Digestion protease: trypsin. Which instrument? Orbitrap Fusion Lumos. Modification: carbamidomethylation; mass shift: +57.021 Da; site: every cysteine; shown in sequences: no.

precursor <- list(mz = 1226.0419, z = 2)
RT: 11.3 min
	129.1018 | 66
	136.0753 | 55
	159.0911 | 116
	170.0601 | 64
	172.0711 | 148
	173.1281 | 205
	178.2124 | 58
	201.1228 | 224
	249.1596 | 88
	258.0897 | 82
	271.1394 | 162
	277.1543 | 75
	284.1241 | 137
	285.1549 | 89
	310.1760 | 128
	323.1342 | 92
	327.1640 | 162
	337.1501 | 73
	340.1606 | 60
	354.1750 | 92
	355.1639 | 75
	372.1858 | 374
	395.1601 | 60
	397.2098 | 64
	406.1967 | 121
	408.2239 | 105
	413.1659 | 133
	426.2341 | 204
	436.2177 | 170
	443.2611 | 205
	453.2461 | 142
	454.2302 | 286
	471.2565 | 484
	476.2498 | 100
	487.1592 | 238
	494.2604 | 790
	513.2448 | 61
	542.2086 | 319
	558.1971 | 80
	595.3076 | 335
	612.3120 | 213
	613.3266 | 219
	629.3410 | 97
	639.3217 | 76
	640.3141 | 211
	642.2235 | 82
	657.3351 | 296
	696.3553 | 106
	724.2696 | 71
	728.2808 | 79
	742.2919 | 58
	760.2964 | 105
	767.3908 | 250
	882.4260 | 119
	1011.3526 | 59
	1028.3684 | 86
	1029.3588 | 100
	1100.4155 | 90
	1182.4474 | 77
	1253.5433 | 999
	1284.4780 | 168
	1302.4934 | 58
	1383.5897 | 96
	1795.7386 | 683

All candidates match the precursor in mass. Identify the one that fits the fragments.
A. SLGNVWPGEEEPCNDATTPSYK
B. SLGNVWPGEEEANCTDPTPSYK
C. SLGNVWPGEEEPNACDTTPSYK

Answer: A, SLGNVWPGEEEPCNDATTPSYK. Ion matches (b and y): 12 for A, 9 for B and 10 for C.

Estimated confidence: high
Peak labels:
* 310.1760 = y(2)
* 397.2098 = y(3)
* 494.2604 = y(4)
* 595.3076 = y(5)
* 696.3553 = y(6)
* 767.3908 = y(7)
* 882.4260 = y(8)
* 1253.5433 = y(11)
* 201.1228 = b(2)
* 372.1858 = b(4)
* 471.2565 = b(5)
* 657.3351 = b(6)
* 129.1018 = y(1)-18
* 476.2498 = y(4)-18
* 354.1750 = b(4)-18
* 355.1639 = b(4)-17
* 453.2461 = b(5)-18
* 454.2302 = b(5)-17
* 639.3217 = b(6)-18
* 640.3141 = b(6)-17
* 173.1281 = a(2)
* 443.2611 = a(5)
* 629.3410 = a(6)
* 172.0711 = internal-GN
* 258.0897 = internal-PC
* 271.1394 = internal-GNV
* 284.1241 = internal-PGE
* 285.1549 = internal-LGN
* 413.1659 = internal-PGEE
* 487.1592 = internal-PCND
* 542.2086 = internal-PGEEE
* 558.1971 = internal-PCNDA
* 136.0753 = imm Y
* 159.0911 = imm W